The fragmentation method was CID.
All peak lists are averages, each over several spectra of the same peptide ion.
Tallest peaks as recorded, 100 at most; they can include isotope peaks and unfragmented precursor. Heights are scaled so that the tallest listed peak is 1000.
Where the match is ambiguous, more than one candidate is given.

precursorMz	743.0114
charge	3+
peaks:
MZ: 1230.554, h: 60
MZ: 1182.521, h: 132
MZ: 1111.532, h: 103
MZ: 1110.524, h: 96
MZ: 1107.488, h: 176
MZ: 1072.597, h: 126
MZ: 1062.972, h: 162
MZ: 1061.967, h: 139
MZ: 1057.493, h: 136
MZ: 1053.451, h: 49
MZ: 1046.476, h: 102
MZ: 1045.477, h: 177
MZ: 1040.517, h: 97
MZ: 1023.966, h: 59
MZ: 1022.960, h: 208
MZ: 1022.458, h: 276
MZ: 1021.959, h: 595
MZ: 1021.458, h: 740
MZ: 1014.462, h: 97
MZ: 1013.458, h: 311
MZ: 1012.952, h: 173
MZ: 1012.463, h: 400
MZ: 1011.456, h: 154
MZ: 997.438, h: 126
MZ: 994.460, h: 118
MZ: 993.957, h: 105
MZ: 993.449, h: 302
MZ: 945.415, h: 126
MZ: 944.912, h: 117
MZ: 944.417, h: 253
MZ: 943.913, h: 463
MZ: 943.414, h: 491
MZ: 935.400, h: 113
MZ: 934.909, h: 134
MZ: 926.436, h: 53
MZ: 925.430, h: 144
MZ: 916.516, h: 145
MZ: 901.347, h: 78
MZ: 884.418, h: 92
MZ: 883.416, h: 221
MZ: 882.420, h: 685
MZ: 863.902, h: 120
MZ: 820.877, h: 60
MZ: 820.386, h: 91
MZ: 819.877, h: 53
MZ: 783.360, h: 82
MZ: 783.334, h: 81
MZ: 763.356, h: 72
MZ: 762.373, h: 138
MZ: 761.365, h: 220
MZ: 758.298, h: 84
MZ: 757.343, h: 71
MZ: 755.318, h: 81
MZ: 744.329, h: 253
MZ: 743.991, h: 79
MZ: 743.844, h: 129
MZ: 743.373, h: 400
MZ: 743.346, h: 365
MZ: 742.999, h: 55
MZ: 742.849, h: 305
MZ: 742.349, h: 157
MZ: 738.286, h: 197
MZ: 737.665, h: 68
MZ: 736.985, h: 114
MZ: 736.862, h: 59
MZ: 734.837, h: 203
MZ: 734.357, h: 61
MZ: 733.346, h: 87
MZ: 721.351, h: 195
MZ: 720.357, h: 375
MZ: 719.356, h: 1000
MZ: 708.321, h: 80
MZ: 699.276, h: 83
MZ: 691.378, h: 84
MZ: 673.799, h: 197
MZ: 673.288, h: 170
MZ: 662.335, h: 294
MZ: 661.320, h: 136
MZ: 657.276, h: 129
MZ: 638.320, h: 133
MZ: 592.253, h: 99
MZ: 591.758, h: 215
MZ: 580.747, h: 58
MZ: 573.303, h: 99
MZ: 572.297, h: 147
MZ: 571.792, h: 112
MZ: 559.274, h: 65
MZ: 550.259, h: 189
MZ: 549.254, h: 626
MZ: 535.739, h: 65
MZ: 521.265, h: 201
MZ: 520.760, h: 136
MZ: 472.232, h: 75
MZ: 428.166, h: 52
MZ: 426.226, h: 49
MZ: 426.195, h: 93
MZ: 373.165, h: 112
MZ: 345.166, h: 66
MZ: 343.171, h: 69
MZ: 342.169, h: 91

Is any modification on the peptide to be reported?
Yes, carbamidomethylation on C5.

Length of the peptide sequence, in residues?
Its length is 21 residues.

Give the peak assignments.
549.254 y5 | 662.335 y6 | 719.356 y7 | 882.420 y8 | 1045.477 y9 | 1230.554 y11 | 819.877 y15 2+ | 943.414 y17 2+ | 1021.458 y19 2+ | 342.169 b4 | 997.438 b10 | 1182.521 b12 | 591.758 b12 2+ | 673.288 b13 2+ | 934.909 y17-NH3 2+ | 1012.463 y19-H2O 2+ | 1012.952 y19-NH3 2+ | 736.985 parent-H2O 3+ | 742.999 parent 3+ | 550.259 y5 13C | 592.253 b12 2+ 13C | 673.799 b13 2+ 13C | 720.357 y7 13C | 721.351 y7 13C2 | 820.386 y15 2+ 13C | 820.877 y15 2+ 13C2 | 883.416 y8 13C | 884.418 y8 13C2 | 935.400 y17-NH3 2+ 13C | 943.913 y17 2+ 13C | 944.417 y17 2+ 13C2 | 944.912 y17 2+ 13C3 | 1013.458 y19-NH3 2+ 13C | 1021.959 y19 2+ 13C | 1022.458 y19 2+ 13C2 | 1022.960 y19 2+ 13C3 | 1046.476 y9 13C

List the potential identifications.
NAGVC[Carbamidomethyl]SGHTLGQYYGLGSETR, 0.99

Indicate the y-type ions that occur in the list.
y5, y6, y7, y8, y9, y11, y15, y17 and y19.

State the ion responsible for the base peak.
m/z 719.356 corresponds to y7, i.e. the last 7 residues (GLGSETR), charge 1+.

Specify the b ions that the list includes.
b4, b10, b12 and b13.